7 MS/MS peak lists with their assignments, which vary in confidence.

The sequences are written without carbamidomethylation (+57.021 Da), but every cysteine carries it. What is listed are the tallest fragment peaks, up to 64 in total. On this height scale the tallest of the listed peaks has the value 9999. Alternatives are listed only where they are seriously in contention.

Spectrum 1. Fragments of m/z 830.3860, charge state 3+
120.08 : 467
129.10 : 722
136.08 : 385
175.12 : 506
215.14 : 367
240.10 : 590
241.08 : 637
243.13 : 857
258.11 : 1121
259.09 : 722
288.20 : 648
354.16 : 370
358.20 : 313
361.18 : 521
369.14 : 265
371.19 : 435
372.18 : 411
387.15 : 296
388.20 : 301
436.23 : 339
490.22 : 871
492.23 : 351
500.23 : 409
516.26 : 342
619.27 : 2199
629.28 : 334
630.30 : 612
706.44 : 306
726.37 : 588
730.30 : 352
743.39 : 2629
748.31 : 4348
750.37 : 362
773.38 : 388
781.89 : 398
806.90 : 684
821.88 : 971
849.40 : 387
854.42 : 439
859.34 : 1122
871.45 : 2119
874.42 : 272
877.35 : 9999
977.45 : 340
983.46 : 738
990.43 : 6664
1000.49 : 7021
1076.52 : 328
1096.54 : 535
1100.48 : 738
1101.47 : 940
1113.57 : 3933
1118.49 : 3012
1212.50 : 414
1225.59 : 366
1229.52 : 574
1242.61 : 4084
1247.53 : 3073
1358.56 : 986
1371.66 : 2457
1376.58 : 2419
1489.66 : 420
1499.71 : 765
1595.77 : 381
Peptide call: KMQQNIQELEEQLEEEES(fo)AR, 90%
Calculated monoisotopic mass: 2488.1388 Da
Share of listed intensity explained: 91%
Fragment ions:
120.08 : 467 none
129.10 : 722 none
136.08 : 385 none
175.12 : 506 y_1
215.14 : 367 internal EL-28
240.10 : 590 internal QE-18
241.08 : 637 internal EE-18
243.13 : 857 internal EL
258.11 : 1121 internal QE
259.09 : 722 internal EE
288.20 : 648 none
354.16 : 370 internal ELE-18
358.20 : 313 none
361.18 : 521 y_3
369.14 : 265 internal EEQ-18
371.19 : 435 internal IQE
372.18 : 411 internal ELE
387.15 : 296 internal EEQ
388.20 : 301 b_3
436.23 : 339 b_7^2+
490.22 : 871 y_4
492.23 : 351 b_8-17^2+
500.23 : 409 internal QELE
516.26 : 342 b_4
619.27 : 2199 y_5
629.28 : 334 none
630.30 : 612 b_5
706.44 : 306 none
726.37 : 588 b_6-17
730.30 : 352 y_6-18
743.39 : 2629 b_6
748.31 : 4348 y_6
750.37 : 362 none
773.38 : 388 none
781.89 : 398 none
806.90 : 684 b_13^2+
821.88 : 971 none
849.40 : 387 none
854.42 : 439 b_7-17
859.34 : 1122 y_7-18
871.45 : 2119 b_7
874.42 : 272 none
877.35 : 9999 y_7
977.45 : 340 none
983.46 : 738 b_8-17
990.43 : 6664 y_8
1000.49 : 7021 b_8
1076.52 : 328 none
1096.54 : 535 b_9-17
1100.48 : 738 y_9-18
1101.47 : 940 y_9-17
1113.57 : 3933 b_9
1118.49 : 3012 y_9
1212.50 : 414 none
1225.59 : 366 b_10-17
1229.52 : 574 y_10-18
1242.61 : 4084 b_10
1247.53 : 3073 y_10
1358.56 : 986 y_11-18
1371.66 : 2457 b_11
1376.58 : 2419 y_11
1489.66 : 420 y_12
1499.71 : 765 b_12
1595.77 : 381 b_13-17

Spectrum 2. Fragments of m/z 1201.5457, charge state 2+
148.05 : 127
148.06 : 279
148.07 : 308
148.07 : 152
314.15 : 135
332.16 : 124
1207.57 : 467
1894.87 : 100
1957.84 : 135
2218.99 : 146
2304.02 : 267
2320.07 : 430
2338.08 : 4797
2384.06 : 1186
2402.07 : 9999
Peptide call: PSFLGM(ox)ESCGIHETTFNSIMK, 55%
Fragment ions:
148.05 : 127 none
148.06 : 279 none
148.07 : 308 none
148.07 : 152 none
314.15 : 135 b_3-18
332.16 : 124 b_3
1207.57 : 467 y_10
1894.87 : 100 none
1957.84 : 135 y_17
2218.99 : 146 none
2304.02 : 267 none
2320.07 : 430 none
2338.08 : 4797 none
2384.06 : 1186 none
2402.07 : 9999 precursor

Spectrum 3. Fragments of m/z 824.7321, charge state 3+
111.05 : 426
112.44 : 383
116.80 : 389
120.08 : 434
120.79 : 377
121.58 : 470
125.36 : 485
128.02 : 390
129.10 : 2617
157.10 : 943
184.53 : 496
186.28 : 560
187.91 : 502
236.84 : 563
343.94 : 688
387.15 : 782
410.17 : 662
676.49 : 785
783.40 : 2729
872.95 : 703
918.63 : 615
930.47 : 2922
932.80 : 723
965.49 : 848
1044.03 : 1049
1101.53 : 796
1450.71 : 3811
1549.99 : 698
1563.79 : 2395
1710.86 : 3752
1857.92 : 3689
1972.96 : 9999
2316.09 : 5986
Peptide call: GVDDLDFFIGDEAIEKPT(fo)YATK, 20%; or GVDDLDFFIGDEAIEKPTYAT(fo)K, 20%
Fragment ions (first sequence):
111.05 : 426 none
112.44 : 383 none
116.80 : 389 none
120.08 : 434 Imm-F
120.79 : 377 none
121.58 : 470 none
125.36 : 485 none
128.02 : 390 none
129.10 : 2617 a_2
157.10 : 943 b_2
184.53 : 496 none
186.28 : 560 none
187.91 : 502 none
236.84 : 563 none
343.94 : 688 none
387.15 : 782 b_4
410.17 : 662 internal DFF
676.49 : 785 none
783.40 : 2729 none
872.95 : 703 none
918.63 : 615 none
930.47 : 2922 none
932.80 : 723 none
965.49 : 848 y_8
1044.03 : 1049 none
1101.53 : 796 none
1450.71 : 3811 y_13
1549.99 : 698 none
1563.79 : 2395 y_14
1710.86 : 3752 y_15
1857.92 : 3689 y_16
1972.96 : 9999 y_17
2316.09 : 5986 y_20

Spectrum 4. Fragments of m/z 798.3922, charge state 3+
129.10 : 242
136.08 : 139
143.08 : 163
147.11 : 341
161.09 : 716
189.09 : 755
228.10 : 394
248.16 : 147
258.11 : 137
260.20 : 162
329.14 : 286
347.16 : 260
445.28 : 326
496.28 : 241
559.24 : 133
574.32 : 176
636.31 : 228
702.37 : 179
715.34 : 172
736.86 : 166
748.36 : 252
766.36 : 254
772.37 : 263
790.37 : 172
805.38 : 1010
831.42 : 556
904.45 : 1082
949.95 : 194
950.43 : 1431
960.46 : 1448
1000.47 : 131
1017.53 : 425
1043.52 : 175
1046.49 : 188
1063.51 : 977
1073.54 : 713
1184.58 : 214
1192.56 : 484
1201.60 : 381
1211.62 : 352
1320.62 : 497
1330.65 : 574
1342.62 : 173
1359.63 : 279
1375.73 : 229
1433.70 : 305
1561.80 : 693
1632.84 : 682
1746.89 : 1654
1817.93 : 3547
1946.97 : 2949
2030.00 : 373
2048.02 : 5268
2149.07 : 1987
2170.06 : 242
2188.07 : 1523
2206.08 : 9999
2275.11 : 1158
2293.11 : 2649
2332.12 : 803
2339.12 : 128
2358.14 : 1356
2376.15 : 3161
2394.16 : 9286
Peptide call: AVANT(fo)MRTSLGPNGLDKMM(ox)VDK, 20%; or (fo)-AVANTMRTSLGPNGLDKMM(ox)VDK, 5%; or (fo)-AVANTMRTSLGPNGLDKM(ox)MVDK, 5%
Fragment ions (first sequence):
129.10 : 242 y_1-18
136.08 : 139 none
143.08 : 163 none
147.11 : 341 y_1
161.09 : 716 none
189.09 : 755 none
228.10 : 394 none
248.16 : 147 none
258.11 : 137 none
260.20 : 162 none
329.14 : 286 none
347.16 : 260 none
445.28 : 326 none
496.28 : 241 none
559.24 : 133 none
574.32 : 176 none
636.31 : 228 none
702.37 : 179 none
715.34 : 172 none
736.86 : 166 none
748.36 : 252 none
766.36 : 254 none
772.37 : 263 b_7
790.37 : 172 none
805.38 : 1010 b_16-17^2+
831.42 : 556 none
904.45 : 1082 none
949.95 : 194 none
950.43 : 1431 none
960.46 : 1448 b_9
1000.47 : 131 none
1017.53 : 425 none
1043.52 : 175 none
1046.49 : 188 none
1063.51 : 977 none
1073.54 : 713 b_10
1184.58 : 214 none
1192.56 : 484 none
1201.60 : 381 none
1211.62 : 352 none
1320.62 : 497 y_12
1330.65 : 574 none
1342.62 : 173 none
1359.63 : 279 none
1375.73 : 229 none
1433.70 : 305 y_13
1561.80 : 693 none
1632.84 : 682 none
1746.89 : 1654 none
1817.93 : 3547 none
1946.97 : 2949 none
2030.00 : 373 none
2048.02 : 5268 none
2149.07 : 1987 none
2170.06 : 242 none
2188.07 : 1523 none
2206.08 : 9999 none
2275.11 : 1158 none
2293.11 : 2649 none
2332.12 : 803 none
2339.12 : 128 none
2358.14 : 1356 none
2376.15 : 3161 none
2394.16 : 9286 none

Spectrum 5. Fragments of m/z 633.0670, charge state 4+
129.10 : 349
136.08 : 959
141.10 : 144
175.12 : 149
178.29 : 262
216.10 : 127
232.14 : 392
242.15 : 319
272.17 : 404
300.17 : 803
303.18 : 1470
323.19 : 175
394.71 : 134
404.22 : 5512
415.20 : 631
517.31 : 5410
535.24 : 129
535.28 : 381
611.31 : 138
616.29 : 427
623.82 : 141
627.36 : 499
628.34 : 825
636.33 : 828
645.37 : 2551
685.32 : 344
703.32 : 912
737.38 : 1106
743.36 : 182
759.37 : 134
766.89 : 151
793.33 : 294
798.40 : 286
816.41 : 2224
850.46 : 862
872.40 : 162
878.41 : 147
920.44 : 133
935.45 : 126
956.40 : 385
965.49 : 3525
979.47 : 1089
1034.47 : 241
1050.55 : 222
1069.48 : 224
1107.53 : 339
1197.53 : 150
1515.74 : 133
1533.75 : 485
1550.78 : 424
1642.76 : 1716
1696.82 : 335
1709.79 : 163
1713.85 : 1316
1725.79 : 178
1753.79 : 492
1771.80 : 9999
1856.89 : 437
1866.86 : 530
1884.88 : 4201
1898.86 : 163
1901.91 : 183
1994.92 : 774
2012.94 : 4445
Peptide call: SKAEAESLYQSK(fo)YEELQITAGR, 60%; or SKAEAESLYQS(fo)KYEELQITAGR, 15%
Fragment ions (first sequence):
129.10 : 349 none
136.08 : 959 Imm-Y
141.10 : 144 none
175.12 : 149 y_1
178.29 : 262 none
216.10 : 127 internal QS
232.14 : 392 y_2
242.15 : 319 internal LQ
272.17 : 404 none
300.17 : 803 none
303.18 : 1470 y_3
323.19 : 175 y_6^2+
394.71 : 134 none
404.22 : 5512 y_4
415.20 : 631 none
517.31 : 5410 y_5
535.24 : 129 internal YEEL
535.28 : 381 none
611.31 : 138 y_21^4+
616.29 : 427 b_6
623.82 : 141 none
627.36 : 499 y_6-18
628.34 : 825 y_6-17
636.33 : 828 none
645.37 : 2551 y_6
685.32 : 344 b_7-18
703.32 : 912 b_7
737.38 : 1106 none
743.36 : 182 none
759.37 : 134 none
766.89 : 151 y_13-18^2+
793.33 : 294 none
798.40 : 286 b_8-18
816.41 : 2224 b_8
850.46 : 862 none
872.40 : 162 none
878.41 : 147 none
920.44 : 133 none
935.45 : 126 none
956.40 : 385 none
965.49 : 3525 none
979.47 : 1089 b_9
1034.47 : 241 none
1050.55 : 222 none
1069.48 : 224 none
1107.53 : 339 b_10
1197.53 : 150 none
1515.74 : 133 none
1533.75 : 485 y_13-17
1550.78 : 424 y_13
1642.76 : 1716 b_14
1696.82 : 335 y_14-17
1709.79 : 163 none
1713.85 : 1316 y_14
1725.79 : 178 none
1753.79 : 492 b_15-18
1771.80 : 9999 b_15
1856.89 : 437 a_16
1866.86 : 530 b_16-18
1884.88 : 4201 b_16
1898.86 : 163 none
1901.91 : 183 none
1994.92 : 774 b_17-18
2012.94 : 4445 b_17

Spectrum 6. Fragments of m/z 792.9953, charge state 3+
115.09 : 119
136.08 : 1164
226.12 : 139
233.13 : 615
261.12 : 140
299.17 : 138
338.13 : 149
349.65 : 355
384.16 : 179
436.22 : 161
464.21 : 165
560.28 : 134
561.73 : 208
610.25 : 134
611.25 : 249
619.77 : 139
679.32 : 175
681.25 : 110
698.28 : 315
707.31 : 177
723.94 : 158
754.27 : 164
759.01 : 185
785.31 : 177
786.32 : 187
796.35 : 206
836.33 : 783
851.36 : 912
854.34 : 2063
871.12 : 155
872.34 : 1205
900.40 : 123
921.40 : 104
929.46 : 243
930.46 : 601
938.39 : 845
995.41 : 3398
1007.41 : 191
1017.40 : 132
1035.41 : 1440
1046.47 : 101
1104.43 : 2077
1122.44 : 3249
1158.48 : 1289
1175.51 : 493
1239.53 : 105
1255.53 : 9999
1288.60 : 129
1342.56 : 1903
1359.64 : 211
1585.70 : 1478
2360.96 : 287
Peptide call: HGSGSGQSSSYSPYGSGSGWSSS(fo)R, 25%; or HGSGSGQSSSYSPYGSGSGWS(fo)SSR, 25%; or HGSGSGQSSSYSPYGSGSGWSS(fo)SR, 25%; or HGSGSGQSSSYSPYGSGS(fo)GWSSSR, 15%
Fragment ions (first sequence):
115.09 : 119 none
136.08 : 1164 Imm-Y
226.12 : 139 none
233.13 : 615 internal PY-28
261.12 : 140 internal PY
299.17 : 138 none
338.13 : 149 internal SSY
349.65 : 355 b_8^2+
384.16 : 179 b_9-18^2+
436.22 : 161 none
464.21 : 165 y_4
560.28 : 134 none
561.73 : 208 b_12^2+
610.25 : 134 b_13^2+
611.25 : 249 b_7
619.77 : 139 none
679.32 : 175 none
681.25 : 110 b_8-17
698.28 : 315 b_8
707.31 : 177 y_6
723.94 : 158 none
754.27 : 164 none
759.01 : 185 none
785.31 : 177 b_9
786.32 : 187 none
796.35 : 206 none
836.33 : 783 none
851.36 : 912 y_8
854.34 : 2063 b_10-18
871.12 : 155 none
872.34 : 1205 b_10
900.40 : 123 none
921.40 : 104 none
929.46 : 243 none
930.46 : 601 none
938.39 : 845 y_9
995.41 : 3398 y_10
1007.41 : 191 a_11
1017.40 : 132 b_11-18
1035.41 : 1440 b_11
1046.47 : 101 none
1104.43 : 2077 b_12-18
1122.44 : 3249 b_12
1158.48 : 1289 y_11
1175.51 : 493 none
1239.53 : 105 none
1255.53 : 9999 y_12
1288.60 : 129 none
1342.56 : 1903 y_13
1359.64 : 211 none
1585.70 : 1478 none
2360.96 : 287 none

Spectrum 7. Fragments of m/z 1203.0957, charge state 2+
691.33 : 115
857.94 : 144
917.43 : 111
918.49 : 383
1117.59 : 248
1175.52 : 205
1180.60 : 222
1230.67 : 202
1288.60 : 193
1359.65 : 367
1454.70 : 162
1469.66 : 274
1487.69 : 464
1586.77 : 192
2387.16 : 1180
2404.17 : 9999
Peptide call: LAS(fo)YLDKVQALEEANNDLENK, 20%; or (fo)-LASYLDKVQALEEANNDLENK, 15%
Fragment ions (first sequence):
691.33 : 115 b_6
857.94 : 144 y_15^2+
917.43 : 111 y_8
918.49 : 383 b_8
1117.59 : 248 b_10
1175.52 : 205 y_10
1180.60 : 222 none
1230.67 : 202 b_11
1288.60 : 193 y_11
1359.65 : 367 y_12
1454.70 : 162 none
1469.66 : 274 none
1487.69 : 464 y_13
1586.77 : 192 y_14
2387.16 : 1180 none
2404.17 : 9999 none

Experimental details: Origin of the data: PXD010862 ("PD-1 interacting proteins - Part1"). organism=Mus musculus. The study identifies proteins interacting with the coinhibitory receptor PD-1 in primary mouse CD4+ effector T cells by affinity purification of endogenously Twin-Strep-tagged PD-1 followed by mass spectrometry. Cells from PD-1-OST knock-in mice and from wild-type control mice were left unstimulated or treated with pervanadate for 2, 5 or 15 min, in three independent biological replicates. Short-term expanded CD4+ T cells were lysed in n-dodecyl-β-maltoside buffer. Affinity purification was on Strep-Tactin beads with D-biotin elution, then tryptic digestion. Analysis was on an Orbitrap Fusion Lumos using DDA HCD for the spectral library and SWATH-MS for quantification. The protein sample was treated with trypsin for digestion. The mass spectrometer used for acquisition was Orbitrap Fusion Lumos. Note that fragments of known charge are reported as if singly charged.